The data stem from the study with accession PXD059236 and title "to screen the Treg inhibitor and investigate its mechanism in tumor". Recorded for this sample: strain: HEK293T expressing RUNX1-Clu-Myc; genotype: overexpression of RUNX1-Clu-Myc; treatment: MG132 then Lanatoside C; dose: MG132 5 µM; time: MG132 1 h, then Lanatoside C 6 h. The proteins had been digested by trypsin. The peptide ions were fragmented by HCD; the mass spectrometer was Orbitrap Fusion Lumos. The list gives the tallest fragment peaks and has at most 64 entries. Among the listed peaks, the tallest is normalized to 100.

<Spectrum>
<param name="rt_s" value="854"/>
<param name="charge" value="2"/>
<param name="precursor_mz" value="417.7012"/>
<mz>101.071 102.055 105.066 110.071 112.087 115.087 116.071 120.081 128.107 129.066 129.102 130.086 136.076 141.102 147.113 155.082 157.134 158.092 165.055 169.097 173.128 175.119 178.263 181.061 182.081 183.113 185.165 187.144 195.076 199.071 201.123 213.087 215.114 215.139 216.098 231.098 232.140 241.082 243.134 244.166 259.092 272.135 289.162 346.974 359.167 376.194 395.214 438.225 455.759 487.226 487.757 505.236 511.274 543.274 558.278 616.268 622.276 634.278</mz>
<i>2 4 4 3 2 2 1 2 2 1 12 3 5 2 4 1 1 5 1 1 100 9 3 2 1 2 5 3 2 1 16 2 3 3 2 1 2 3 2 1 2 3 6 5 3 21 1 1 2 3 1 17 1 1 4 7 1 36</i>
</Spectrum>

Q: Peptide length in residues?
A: Residues: 7.

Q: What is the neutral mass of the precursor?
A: Applying (m/z − 1.00728) × 2 yields 833.388 Da.

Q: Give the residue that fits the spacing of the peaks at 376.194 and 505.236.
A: Gap 129.042: glutamate (E), residue mass 129.043.

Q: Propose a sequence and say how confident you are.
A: SLEENSR
Conf.: probable, 90%
Other candidates: SLEESNR, unlikely, 5%

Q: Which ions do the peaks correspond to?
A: imm. E (102.055); imm. R-NH3 (112.087); y1-NH3 (158.092); a2 (173.128); y1 (175.119); b2-H2O (183.113); b2 (201.123); internal LE-CO (215.139); internal EE-CO (231.098); internal EE-H2O (241.082); internal LE (243.134); internal EE (259.092); y3-NH3 (359.167); y3 (376.194); y4-H2O (487.226); y4 (505.236); y5-H2O (616.268); y5 (634.278)

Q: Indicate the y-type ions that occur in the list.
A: y1, y3, y4 and y5.

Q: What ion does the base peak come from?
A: m/z 173.128 represents a2, namely the first 2 residues (SL), charge 1+, minus CO.

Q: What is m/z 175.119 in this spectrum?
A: Peak m/z 175.119 -> y1: the last residue (R), charge 1+.

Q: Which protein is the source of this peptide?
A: Centrosomal protein of 72 kDa (CEP72, Q9P209), residues 523 to 529.